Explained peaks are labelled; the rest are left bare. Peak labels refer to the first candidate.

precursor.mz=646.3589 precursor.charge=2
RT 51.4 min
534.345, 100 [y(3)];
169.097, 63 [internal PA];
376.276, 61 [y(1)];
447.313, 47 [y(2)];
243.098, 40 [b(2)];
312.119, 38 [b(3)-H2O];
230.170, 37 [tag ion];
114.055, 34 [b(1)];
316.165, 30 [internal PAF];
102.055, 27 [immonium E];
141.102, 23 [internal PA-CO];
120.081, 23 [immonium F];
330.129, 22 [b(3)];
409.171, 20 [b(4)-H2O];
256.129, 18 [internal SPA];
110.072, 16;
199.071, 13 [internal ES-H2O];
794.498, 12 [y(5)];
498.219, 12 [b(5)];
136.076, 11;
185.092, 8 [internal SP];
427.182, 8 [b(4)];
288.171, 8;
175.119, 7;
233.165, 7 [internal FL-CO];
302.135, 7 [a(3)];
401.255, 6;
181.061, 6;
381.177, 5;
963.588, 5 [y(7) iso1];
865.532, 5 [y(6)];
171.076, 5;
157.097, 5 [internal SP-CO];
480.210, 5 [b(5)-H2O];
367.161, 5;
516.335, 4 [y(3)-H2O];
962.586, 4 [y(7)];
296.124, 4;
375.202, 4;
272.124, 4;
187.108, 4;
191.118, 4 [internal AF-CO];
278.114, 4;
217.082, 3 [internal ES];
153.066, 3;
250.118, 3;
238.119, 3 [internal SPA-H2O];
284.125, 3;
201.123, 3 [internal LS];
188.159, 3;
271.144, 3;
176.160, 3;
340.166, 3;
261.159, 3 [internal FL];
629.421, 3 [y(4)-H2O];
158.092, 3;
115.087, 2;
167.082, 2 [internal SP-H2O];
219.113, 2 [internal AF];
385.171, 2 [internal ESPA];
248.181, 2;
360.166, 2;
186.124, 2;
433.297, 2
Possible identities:
* [Acetyl]-AESPAFLSAK[TMT6plex] (99%)
Chemical formula: C56[13C]4H95N12[15N]O18
Theoretical neutral mass: 1290.7023 Da
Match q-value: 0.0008
Protein's organism: Mus musculus

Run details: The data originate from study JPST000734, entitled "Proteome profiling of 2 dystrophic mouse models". Species sampled: Mus musculus. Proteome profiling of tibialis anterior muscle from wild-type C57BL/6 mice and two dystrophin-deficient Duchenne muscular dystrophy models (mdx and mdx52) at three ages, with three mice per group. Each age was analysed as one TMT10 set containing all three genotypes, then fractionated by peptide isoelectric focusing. Sample details: strain: C57BL/6 background; material: tibialis anterior muscle; health: mixed: healthy and Duchenne muscular dystrophy models; time: 80 weeks of age; multiplexed genotypes: wild type, mdx, mdx52 (3 mice each); fraction: IEF fraction 15. The protein sample was treated with trypsin for digestion. Peptides were fragmented with HCD and the spectra were recorded on Q Exactive.